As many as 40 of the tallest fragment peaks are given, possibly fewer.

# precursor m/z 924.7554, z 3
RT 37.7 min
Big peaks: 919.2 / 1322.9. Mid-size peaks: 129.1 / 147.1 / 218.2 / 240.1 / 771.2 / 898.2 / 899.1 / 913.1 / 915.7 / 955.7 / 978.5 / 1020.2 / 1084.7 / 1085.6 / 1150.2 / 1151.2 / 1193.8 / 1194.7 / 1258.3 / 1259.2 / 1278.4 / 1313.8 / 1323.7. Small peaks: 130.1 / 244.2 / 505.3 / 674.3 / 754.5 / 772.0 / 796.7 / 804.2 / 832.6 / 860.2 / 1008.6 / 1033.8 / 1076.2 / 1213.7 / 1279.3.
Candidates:
1) KEESMEEDMGVRNGTATLSCVGTEAK	99%
PTMs: none
Chemical formula: C110H186N32O45S3
Theoretical neutral mass: 2771.2412 Da
Precursor mass error: +1.1 ppm
Share of listed intensity explained: 59%
Cleavages seen: 18 of 25
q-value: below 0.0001
Protein's organism: Mus musculus
Measured neutral mass: 2771.244 Da
Stretches of unproven order: R12-G14, T15-A16, T17-S19, C20-V21, G22-T23
Peak labels: 147.1 (y1); 218.2 (y2); 505.3 (y5); 1008.6 (y10); 754.5 (y15^2+); 804.2 (y16^2+); 832.6 (y17^2+); 898.2 (y18^2+); 955.7 (y19^2+); 1020.2 (y20^2+); 1084.7 (y21^2+); 1150.2 (y22^2+); 1193.8 (y23^2+); 1258.3 (y24^2+); 1322.9 (y25^2+); 978.5 (b8); 796.7 (b14^2+); 1033.8 (b19^2+); 1213.7 (b23^2+); 1278.4 (b24^2+); 129.1 (y1-H2O); 244.2 (y5-H2O^2+); 240.1 (b2-H2O); 1076.2 (b20-H2O^2+ or y21-NH3^2+); 1313.8 (b25^2+ or y25-H2O^2+)

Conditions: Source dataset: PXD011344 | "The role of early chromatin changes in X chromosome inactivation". Sample origin: Mus musculus. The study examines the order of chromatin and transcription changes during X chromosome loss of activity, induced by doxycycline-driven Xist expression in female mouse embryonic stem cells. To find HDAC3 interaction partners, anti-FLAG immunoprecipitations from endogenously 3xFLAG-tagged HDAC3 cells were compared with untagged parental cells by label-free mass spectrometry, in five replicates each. Recorded for this sample: strain: TX1072 female embryonic stem cell line or derived clone; material: embryonic stem cell nuclear extract; extract: anti-FLAG immunoprecipitation, on-bead digest. Protein digestion was performed with trypsin. The instrument was Orbitrap Fusion, and the fragmentation method was HCD. Low-resolution MS/MS; allow 0.5 m/z on fragment masses.